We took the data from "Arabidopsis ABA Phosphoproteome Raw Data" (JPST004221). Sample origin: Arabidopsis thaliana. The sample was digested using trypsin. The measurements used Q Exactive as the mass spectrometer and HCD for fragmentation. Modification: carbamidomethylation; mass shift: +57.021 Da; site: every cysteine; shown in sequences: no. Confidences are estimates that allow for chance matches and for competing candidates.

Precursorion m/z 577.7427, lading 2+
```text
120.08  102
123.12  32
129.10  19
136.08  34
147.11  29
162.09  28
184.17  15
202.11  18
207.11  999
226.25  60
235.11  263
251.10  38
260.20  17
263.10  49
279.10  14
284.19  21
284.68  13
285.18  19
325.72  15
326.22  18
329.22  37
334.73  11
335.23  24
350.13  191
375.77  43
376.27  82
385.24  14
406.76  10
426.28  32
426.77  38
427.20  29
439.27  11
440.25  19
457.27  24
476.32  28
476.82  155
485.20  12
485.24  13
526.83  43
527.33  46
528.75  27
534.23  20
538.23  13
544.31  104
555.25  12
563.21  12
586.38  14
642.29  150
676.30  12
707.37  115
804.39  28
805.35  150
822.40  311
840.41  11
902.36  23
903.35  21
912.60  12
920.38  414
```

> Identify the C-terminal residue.
Lysine [K].

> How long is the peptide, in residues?
Residues: 9.

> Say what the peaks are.
120.08 imm. F, 129.10 y1-H2O, 136.08 imm. Y, 147.11 y1, 207.11 a2, 235.11 b2, 251.10 int(YS), 260.20 y2, 263.10 int(FD), 279.10 int(DY), 329.22 y3-H3PO4, 350.13 b3, 427.20 y3, 457.27 y4-H3PO4, 528.75 precursor-H3PO4++, 534.23 y8++, 538.23 y4-NH3, 544.31 y5-H3PO4, 555.25 y4, 642.29 y5, 707.37 y6-H3PO4, 805.35 y6, 822.40 y7-H3PO4, 902.36 y7-H2O, 903.35 y7-NH3, 920.38 y7

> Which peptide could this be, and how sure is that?
SFDYSQS(ph)LK [99%]

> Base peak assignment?
The m/z 207.11 peak is a2, meaning the first 2 residues (SF), charge 1+, minus CO.

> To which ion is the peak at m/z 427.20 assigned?
At m/z 427.20 the ion is y3, which denotes the last 3 residues (SLK), charge 1+.

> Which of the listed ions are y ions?
y1, y2, y3, y4, y5, y6, y7 and y8.